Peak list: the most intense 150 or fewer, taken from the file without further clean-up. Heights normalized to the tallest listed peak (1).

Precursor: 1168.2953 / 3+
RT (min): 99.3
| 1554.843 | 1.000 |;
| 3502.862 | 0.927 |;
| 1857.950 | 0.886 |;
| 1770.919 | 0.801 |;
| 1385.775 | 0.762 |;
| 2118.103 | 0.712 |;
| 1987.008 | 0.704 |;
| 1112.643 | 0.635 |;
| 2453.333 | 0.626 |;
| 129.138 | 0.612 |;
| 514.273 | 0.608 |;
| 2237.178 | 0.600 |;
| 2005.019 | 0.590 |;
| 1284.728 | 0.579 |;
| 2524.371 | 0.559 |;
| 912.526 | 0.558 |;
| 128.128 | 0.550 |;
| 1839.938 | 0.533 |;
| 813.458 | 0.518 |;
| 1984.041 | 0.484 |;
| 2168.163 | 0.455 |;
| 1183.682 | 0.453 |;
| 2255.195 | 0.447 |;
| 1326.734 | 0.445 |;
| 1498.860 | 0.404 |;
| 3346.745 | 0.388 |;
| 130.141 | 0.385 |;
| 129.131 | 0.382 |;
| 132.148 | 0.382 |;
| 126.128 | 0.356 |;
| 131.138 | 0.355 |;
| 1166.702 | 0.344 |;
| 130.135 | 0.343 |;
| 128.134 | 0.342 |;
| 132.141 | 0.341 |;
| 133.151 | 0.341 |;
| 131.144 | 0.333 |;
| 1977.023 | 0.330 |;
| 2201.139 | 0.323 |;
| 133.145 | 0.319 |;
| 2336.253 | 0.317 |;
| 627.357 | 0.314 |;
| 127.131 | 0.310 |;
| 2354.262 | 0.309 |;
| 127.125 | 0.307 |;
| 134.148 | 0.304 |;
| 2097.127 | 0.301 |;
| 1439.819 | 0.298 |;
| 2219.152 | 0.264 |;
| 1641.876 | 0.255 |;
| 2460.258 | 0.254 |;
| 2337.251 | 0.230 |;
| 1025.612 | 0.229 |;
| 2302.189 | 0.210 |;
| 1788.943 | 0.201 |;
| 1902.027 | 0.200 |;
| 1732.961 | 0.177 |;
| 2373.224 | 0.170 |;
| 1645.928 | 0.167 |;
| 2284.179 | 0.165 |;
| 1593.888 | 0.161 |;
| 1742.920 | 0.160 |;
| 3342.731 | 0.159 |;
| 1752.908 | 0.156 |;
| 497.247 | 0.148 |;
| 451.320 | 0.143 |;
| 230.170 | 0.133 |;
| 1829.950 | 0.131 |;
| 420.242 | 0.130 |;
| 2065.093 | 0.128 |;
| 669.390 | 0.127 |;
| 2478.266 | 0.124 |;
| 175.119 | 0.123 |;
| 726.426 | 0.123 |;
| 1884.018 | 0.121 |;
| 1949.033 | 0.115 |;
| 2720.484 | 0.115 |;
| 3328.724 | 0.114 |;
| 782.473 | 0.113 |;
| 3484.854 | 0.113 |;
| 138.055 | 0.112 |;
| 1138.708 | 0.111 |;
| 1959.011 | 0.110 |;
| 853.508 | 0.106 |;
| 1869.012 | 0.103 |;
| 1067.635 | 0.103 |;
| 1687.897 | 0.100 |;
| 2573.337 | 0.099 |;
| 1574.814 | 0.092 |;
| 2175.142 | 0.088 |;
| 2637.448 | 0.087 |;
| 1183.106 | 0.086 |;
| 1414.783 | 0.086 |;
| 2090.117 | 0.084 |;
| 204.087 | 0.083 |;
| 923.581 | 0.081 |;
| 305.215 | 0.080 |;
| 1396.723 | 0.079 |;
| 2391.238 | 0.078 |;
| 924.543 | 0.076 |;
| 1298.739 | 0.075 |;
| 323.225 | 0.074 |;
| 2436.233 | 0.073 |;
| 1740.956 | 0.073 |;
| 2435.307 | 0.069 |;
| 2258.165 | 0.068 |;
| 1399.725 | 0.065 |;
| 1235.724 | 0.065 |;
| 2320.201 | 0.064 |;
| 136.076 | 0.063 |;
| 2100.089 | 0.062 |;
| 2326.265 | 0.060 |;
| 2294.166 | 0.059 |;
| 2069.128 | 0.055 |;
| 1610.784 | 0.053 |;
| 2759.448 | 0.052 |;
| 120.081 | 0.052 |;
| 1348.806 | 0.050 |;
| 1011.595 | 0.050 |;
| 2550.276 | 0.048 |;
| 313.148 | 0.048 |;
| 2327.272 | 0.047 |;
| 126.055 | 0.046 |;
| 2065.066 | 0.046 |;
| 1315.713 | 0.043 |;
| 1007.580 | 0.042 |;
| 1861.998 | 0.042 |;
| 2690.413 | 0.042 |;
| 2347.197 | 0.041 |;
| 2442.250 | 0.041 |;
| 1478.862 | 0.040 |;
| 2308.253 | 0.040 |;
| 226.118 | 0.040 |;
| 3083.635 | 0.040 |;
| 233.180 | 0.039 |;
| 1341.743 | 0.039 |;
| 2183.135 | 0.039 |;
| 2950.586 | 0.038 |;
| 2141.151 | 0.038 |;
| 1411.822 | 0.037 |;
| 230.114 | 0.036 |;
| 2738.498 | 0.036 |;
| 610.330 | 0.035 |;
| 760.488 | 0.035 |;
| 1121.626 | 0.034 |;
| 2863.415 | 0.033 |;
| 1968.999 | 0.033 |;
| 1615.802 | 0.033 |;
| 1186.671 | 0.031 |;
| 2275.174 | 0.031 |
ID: [TMTpro]-DK[TMTpro]ASGVC[Carbamidomethyl]IDSESFLTTASIVSVLPQNR
Certainty: 0.99
Molecular formula: C139[13C]14H254N36[15N]4O50S; Theoretical neutral mass: 3501.8634 Da; Precursor error: +0.2 ppm; Matched intensity: 69%; Backbone bonds with an ion: 21 of 26; Protein: Secernin-1 (Scrn1, Q6AY84); Precursor neutral mass: 3501.864 Da
Fragment assignments:
  120.08 imm(F)
  126.13 tag reporter
  127.13 tag reporter
  127.13 tag reporter
  128.13 tag reporter
  128.13 tag reporter
  129.13 tag reporter
  129.14 tag reporter
  130.14 tag reporter
  130.14 tag reporter
  131.14 tag reporter
  131.14 tag reporter
  132.14 tag reporter
  132.15 tag reporter
  133.15 tag reporter
  133.15 tag reporter
  134.15 tag reporter
  175.12 y1
  226.12 PQ internal
  305.22 whole tag
  420.24 b1
  497.25 y4-NH3
  514.27 y4
  610.33 y5-NH3
  627.36 y5
  726.43 y6
  813.46 y7
  912.53 y8
  923.58 b3
  1025.61 y9
  1067.64 b5
  1112.64 y10
  1183.68 y11
  1284.73 y12
  1298.74 a7
  1326.73 b7
  1385.78 y13
  1411.82 a8
  1439.82 b8
  1498.86 y14
  1554.84 b9
  1641.88 b10
  1645.93 y15
  1732.96 y16
  1742.92 a11
  1752.91 b11-H2O
  1770.92 b11
  1829.95 a12
  1839.94 b12-H2O
  1857.95 b12
  1862.00 y17
  1949.03 y18
  1977.02 a13
  1987.01 b13-H2O
  2005.02 b13
  2090.12 a14
  2100.09 b14-H2O
  2118.10 b14
  2201.14 b15-H2O
  2219.15 b15
  2302.19 b16-H2O
  2320.20 b16
  2373.22 b17-H2O
  2391.24 b17
  2436.23 y22
  2460.26 b18-H2O
  2478.27 b18
  2573.34 b19-H2O
  2690.41 b20
  2759.45 b21-H2O
  3083.64 y26
  3502.86 precursor

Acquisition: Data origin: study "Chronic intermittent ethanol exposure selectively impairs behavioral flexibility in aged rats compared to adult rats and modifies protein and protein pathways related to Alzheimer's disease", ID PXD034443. Sample species: Rattus norvegicus. Experimental condition: material: hippocampus; time: young adult (8 weeks old at start); tmt mix: ethanol gavage and water gavage rats; fraction: 9. The peptides come from proteins digested with trypsin. Acquired on Q Exactive HF.